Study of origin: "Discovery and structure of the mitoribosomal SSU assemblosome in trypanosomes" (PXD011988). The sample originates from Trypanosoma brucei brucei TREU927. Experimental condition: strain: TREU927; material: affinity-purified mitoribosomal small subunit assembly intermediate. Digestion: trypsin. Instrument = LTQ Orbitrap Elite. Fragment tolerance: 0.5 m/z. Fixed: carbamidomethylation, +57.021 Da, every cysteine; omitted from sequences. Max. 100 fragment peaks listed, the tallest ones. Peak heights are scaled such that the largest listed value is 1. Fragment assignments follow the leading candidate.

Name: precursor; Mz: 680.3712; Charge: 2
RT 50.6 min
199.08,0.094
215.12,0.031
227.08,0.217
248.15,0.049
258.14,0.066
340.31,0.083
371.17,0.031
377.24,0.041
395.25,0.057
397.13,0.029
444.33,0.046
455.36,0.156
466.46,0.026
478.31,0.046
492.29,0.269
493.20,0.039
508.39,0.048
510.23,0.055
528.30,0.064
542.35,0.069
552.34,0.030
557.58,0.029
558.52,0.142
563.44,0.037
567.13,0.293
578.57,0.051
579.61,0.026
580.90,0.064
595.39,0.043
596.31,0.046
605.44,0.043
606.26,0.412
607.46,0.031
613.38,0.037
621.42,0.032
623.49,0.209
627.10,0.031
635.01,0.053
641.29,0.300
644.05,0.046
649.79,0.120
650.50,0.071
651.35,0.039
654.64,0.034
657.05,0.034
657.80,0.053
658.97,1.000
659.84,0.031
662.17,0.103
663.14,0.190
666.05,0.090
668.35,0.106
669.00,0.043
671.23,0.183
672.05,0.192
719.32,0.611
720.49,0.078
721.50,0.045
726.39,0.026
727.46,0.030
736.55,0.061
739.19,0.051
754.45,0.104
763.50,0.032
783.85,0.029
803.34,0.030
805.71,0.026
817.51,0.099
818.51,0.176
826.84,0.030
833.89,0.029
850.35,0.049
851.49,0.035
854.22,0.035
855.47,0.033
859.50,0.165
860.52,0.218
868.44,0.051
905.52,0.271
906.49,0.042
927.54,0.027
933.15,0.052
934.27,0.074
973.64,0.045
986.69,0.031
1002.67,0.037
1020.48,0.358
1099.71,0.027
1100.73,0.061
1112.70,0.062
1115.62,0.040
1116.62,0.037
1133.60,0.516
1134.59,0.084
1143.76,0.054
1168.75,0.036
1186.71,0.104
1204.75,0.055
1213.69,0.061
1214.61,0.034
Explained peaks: 199.08 is a2; 227.08 is b2; 248.15 is y2; 340.31 is b3; 377.24 is y3; 455.36 is b4; 492.29 is y4; 493.20 is y4 M+1; 542.35 is b5; 558.52 is y10-H2O 2+; 606.26 is y5; 607.46 is y5 M+1; 623.49 is b6-H2O; 641.29 is b6; 671.23 is prec-H2O 2+; 719.32 is y6; 720.49 is y6 M+1; 736.55 is b7-H2O; 754.45 is b7; 818.51 is y7; 868.44 is b8; 905.52 is y8; 906.49 is y8 M+1; 1020.48 is y9; 1112.70 is b10; 1115.62 is y10-H2O; 1133.60 is y10; 1134.59 is y10 M+1; 1213.69 is b11; 1214.61 is b11 M+1
Best match: LLLDSVLNN[+0.9840]ETK (0.98)
Chemical formula: C59H102N14O22
Calculated monoisotopic mass: 1358.7293 Da
Precursor mass error: -1.1 ppm
Backbone bonds with an ion: 10 of 11
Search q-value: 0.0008
Source protein: Large ribosomal subunit protein uL23m (Tb11.03.0260, Q387G3)
Position in protein: 146-157
Stretches of unproven order: none